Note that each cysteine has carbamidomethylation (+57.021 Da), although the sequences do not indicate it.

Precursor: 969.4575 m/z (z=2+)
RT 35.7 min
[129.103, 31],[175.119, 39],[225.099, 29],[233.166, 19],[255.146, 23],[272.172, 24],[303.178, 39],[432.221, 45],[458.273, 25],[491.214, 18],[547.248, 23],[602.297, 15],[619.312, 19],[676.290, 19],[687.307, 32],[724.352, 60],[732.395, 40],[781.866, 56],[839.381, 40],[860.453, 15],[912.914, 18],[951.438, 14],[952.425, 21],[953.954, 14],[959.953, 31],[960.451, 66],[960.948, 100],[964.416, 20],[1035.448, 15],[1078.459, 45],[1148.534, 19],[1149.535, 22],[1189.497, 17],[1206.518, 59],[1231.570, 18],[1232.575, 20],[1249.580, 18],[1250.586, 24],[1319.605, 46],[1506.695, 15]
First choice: LFDDKLQNCKEDEQR
P(correct): 99%
Modified residues: only the fixed ones; Calculated mass: 1936.8949 Da; Precursor error: +2.9 ppm; Matched intensity: 67%; Backbone bonds with an ion: 13 of 14; Protein match: Oxysterol-binding protein-related protein 9 (OSBPL9, Q96SU4); Protein's organism: Homo sapiens; Order not fixed by the main ion series: C9-K10
Fragment annotation: y1 (175.12) | a2 (233.17) | y2 (303.18) | y3 (432.22) | b4 (491.21) | y4 (547.25) | b5 (619.31) | y5 (676.29) | y11++ (724.35) | b6 (732.40) | y12++ (781.87) | y13++ (839.38) | b7 (860.45) | y14++ (912.91) | parent-H2O++ (960.45) | parent-NH3++ (960.95) | y7 (964.42) | y8 (1078.46) | y9-NH3 (1189.50) | y9 (1206.52) | y10 (1319.61) | b12 (1506.70)
Probably mixed in: SHTSEGAHLDITPNSGAAGN/2 at m/z 968.44, with b2 (225.10) | y8 (687.31) | b10 (1035.45) | b11 (1148.53) | b12 (1249.58)

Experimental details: Taxonomy: Homo sapiens. Sample details: material: bladder tissue; method: LC-MS/MS, Q Exactive HF. Proteins were subjected to digestion with trypsin. MS/MS fragmentation: HCD.